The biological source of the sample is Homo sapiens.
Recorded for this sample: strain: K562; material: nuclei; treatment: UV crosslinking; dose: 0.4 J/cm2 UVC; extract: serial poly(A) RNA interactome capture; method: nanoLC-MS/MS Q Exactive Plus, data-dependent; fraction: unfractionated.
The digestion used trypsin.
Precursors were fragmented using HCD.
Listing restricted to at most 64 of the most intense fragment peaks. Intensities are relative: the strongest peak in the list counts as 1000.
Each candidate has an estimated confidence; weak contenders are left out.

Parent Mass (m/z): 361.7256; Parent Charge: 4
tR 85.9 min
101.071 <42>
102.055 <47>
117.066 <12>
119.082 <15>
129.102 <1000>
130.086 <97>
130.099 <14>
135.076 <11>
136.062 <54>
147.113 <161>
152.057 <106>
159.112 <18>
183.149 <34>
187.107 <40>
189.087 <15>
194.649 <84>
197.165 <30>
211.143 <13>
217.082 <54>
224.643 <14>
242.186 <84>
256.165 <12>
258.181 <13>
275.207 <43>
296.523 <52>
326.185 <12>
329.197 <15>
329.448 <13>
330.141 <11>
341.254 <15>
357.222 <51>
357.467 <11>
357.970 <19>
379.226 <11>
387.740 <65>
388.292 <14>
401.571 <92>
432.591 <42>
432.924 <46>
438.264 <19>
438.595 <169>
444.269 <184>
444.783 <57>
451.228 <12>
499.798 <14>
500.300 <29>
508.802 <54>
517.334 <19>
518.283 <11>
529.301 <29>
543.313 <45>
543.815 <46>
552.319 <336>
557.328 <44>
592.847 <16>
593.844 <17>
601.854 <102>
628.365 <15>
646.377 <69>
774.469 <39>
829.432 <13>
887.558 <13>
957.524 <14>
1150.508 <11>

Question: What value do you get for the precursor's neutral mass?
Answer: 1442.873 Da, where the mass equals 4 times (m/z − 1.00728).

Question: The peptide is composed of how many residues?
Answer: Peptide length = 12 residues.

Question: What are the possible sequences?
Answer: LKVSELKEELKK
ID confidence: firm, 99%

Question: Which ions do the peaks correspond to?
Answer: {"y1": 147.113, "y2": 275.207, "y3": 388.292, "y3 2+": 194.649, "y4": 517.334, "y5": 646.377, "y6": 774.469, "y6 2+": 387.740, "y7": 887.558, "y7 3+": 296.523, "y8 2+": 508.802, "y9 2+": 552.319, "y10 2+": 601.854, "y10 3+": 401.571, "y11 3+": 444.269, "b2": 242.186, "b3": 341.254, "b5": 557.328, "y1-H2O": 129.102, "y1-NH3": 130.086, "y2-NH3": 258.181, "y5-H2O": 628.365, "y6-NH3 2+": 379.226, "y8-H2O 2+": 499.798, "y9-H2O 2+": 543.313, "y10-H2O 2+": 592.847, "p-H2O 4+": 357.222, "p-NH3 4+": 357.467, "int VS-CO": 159.112, "int VS": 187.107, "int SE-CO": 189.087, "int SE": 217.082, "immonium E": 102.055, "y9-H2O 2+ 13C": 543.815}

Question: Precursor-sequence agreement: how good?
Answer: The m/z calculates to 361.7250, so the error is +1.7 ppm.

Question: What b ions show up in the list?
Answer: b2, b3 and b5.